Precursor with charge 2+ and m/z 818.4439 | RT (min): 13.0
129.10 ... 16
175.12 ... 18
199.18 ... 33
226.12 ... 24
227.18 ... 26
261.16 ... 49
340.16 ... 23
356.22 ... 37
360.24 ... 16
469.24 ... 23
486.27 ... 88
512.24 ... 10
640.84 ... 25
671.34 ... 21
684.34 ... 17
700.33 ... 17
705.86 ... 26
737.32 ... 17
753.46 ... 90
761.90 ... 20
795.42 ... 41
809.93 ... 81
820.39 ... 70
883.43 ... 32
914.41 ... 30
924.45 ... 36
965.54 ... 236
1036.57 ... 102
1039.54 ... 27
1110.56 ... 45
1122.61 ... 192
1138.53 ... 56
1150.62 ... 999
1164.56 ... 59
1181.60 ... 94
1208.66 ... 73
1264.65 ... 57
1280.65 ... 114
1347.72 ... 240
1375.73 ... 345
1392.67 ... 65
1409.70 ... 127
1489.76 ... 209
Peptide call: LLEVAARPDANPQNK, near certain
PTMs: none; Calculated monoisotopic mass: 1634.8740 Da; Precursor mass error: -0.5 ppm; Backbone bonds with an ion: 12 of 14; Observed mass: 1634.873 Da
Identified fragments: y1-18 = 129.10; a2 = 199.18; int(PQ) = 226.12; b2 = 227.18; y2 = 261.16; int(NPQ) = 340.16; b3 = 356.22; y4-17 = 469.24; y4 = 486.27; y12^2+ = 640.84; y6 = 671.34; b7 = 753.46; y14^2+ = 761.90; precursor-17^2+ = 809.93; y8 = 883.43; b9 = 965.54; b10 = 1036.57; y9 = 1039.54; y10 = 1110.56; b11 = 1150.62; y11-17 = 1164.56; y11 = 1181.60; y12 = 1280.65; b13 = 1375.73; y13-17 = 1392.67; y13 = 1409.70; b14 = 1489.76

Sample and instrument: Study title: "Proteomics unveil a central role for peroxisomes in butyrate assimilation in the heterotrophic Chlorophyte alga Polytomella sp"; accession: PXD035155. Species of origin: Polytomella sp. SAG 198.80. Protease used: trypsin. The peptides were measured on Q Exactive HF.